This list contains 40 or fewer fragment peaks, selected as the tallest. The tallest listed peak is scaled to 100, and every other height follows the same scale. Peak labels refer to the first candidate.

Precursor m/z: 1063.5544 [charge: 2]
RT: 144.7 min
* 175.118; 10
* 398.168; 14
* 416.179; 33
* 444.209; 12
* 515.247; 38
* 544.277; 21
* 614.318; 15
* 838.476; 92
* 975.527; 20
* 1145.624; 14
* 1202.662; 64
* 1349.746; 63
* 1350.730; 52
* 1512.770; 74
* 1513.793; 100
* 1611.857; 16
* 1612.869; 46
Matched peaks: {"y1": 175.12, "y8": 838.48, "y9": 975.53, "y11": 1145.62, "y12": 1202.66, "y13": 1349.75, "y14": 1512.77, "y15": 1611.86, "b5": 416.18, "b6": 515.25, "b7": 614.32, "b5-H2O": 398.17}
First choice: ASGAEVVYFGGLHPEAGPLVR 0.90
Modifications: none; Theoretical neutral mass: 2125.0956 Da; Precursor mass error: -0.7 ppm; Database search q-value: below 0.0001; Taxon: Pseudomonas aeruginosa; Order not shown by the fragments: A1-E5, G11-L12, P14-V20

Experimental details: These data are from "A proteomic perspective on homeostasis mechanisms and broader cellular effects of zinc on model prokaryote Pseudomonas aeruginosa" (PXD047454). Organism of origin: Pseudomonas aeruginosa PAO1. Recorded for this sample: material: cells; medium: M9 minimal medium; time: 16 h (mid-log phase). Proteolytic enzyme: trypsin. Run on Q Exactive.